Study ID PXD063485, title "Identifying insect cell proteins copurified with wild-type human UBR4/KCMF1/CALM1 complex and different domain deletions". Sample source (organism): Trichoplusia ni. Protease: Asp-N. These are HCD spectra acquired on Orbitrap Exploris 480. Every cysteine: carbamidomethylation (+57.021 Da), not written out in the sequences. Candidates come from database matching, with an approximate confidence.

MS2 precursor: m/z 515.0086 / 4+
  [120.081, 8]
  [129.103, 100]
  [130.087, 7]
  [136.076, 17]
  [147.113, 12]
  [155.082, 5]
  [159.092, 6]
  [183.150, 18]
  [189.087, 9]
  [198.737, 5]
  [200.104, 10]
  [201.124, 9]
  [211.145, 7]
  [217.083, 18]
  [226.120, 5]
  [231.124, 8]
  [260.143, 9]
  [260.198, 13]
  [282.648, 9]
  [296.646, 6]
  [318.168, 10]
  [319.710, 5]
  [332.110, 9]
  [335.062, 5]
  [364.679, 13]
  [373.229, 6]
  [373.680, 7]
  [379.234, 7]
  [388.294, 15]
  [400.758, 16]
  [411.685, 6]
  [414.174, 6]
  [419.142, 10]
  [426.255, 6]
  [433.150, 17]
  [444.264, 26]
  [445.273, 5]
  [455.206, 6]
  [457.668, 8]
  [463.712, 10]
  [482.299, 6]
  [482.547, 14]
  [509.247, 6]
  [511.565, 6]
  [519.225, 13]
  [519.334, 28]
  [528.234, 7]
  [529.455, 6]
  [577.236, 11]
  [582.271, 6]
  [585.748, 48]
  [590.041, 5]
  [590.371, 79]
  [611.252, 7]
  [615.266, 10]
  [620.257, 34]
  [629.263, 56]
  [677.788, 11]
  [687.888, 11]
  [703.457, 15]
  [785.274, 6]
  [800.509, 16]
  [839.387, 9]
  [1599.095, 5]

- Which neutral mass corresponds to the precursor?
  2056.005 Da, found by subtracting 1.00728 from the m/z and multiplying the difference by 4.

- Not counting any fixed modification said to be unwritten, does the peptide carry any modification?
  The answer is no.

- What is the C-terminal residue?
  Lysine (K).

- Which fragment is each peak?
  147.113 (y1), 260.198 (y2), 388.294 (y3), 519.334 (y4), 590.371 (y5), 703.457 (y6), 800.509 (y7), 400.758 (y7++), 509.247 (b4), 839.387 (b7), 463.712 (b8++), 528.234 (b9++), 585.748 (b10++), 629.263 (b11++), 677.788 (b12++), 129.103 (y1-H2O), 130.087 (y1-NH3), 226.120 (b2-H2O), 411.685 (b7-NH3++), 519.225 (b9-H2O++), 577.236 (b10-NH3++), 620.257 (b11-H2O++), 183.150 (PI-CO internal), 189.087 (SE-CO internal), 200.104 (AQ internal), 211.145 (PI internal), 217.083 (SE internal), 260.143 (MK internal), 332.110 (SED internal), 373.229 (MKL internal), 419.142 (SEDS internal), 444.264 (IAMK internal)

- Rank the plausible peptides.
  * DKHQMAQSEDSPIAMKLK: firm, 99%

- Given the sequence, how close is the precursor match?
  The calculated m/z equals 515.0093; accordingly, the error equals -1.4 ppm.

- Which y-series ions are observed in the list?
  y1, y2, y3, y4, y5, y6 and y7.

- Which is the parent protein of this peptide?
  Metastasis-associated protein MTA3 (LOC113504993, A0A7E5WRR6), residues 60 to 77.